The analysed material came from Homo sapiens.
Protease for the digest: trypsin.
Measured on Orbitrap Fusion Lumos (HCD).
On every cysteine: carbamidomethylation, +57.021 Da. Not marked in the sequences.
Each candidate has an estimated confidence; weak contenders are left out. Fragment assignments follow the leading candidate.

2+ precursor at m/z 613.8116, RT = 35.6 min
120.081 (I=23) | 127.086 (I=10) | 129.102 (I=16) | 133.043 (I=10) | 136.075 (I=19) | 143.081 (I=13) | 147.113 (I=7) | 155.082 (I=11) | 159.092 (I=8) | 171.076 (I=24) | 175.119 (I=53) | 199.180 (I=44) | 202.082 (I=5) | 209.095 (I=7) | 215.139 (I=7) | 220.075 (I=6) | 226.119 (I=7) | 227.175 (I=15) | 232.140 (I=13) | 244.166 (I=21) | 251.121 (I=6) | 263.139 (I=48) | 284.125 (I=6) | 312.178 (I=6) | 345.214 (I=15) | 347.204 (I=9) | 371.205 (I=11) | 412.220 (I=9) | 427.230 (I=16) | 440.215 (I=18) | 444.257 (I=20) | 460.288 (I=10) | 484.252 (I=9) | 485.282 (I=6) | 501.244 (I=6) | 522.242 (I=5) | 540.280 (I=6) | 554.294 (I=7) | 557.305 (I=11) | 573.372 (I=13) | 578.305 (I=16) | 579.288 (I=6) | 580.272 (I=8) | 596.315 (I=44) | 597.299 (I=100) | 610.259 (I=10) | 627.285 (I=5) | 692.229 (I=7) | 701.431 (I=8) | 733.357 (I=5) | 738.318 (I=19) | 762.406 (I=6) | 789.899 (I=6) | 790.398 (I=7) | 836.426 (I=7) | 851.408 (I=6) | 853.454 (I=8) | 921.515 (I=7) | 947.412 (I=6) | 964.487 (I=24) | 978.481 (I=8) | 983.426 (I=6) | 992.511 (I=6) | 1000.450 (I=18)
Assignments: 120.081 = imm F | 199.180 = a(2) | 227.175 = b(2) | 263.139 = y(2) | 501.244 = y(4)-H2O | 836.426 = b(8) | 964.487 = b(9) | 983.426 = y(9)-NH3 | 1000.450 = y(9)
Ranked matches:
- LLDTAGHQQPF, 40%